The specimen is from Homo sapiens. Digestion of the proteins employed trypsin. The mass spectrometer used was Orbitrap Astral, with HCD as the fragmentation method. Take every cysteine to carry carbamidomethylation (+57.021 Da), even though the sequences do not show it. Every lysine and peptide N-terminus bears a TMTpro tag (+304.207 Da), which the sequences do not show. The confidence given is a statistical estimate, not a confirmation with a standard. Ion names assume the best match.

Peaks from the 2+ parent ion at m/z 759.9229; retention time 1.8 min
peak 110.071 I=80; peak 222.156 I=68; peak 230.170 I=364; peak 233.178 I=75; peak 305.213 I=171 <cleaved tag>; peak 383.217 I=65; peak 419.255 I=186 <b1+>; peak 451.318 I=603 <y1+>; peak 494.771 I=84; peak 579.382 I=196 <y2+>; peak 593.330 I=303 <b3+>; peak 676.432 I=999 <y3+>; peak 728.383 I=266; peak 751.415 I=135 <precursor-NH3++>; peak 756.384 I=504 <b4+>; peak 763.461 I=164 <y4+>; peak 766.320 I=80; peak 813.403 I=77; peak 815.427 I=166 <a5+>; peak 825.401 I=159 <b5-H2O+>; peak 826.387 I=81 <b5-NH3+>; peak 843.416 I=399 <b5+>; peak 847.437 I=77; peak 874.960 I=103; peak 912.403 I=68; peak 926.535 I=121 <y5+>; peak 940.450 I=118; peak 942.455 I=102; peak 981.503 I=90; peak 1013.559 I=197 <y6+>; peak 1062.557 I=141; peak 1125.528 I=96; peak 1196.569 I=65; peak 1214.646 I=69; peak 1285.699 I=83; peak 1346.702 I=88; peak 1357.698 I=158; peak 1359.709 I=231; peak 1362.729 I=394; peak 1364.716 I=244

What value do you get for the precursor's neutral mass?
1517.831 Da, found by subtracting 1.00728 from the m/z and multiplying the difference by 2.

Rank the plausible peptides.
NSSYSPQK (confident)

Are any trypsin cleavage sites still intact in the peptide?
It has none.

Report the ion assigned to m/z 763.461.
The peak at m/z 763.461 is the ion y4+, which here means the last 4 residues (SPQK), charge 1+.

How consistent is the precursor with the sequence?
Theoretical m/z 759.9240; mass error -1.5 ppm.

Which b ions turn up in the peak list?
b1, b3, b4 and b5.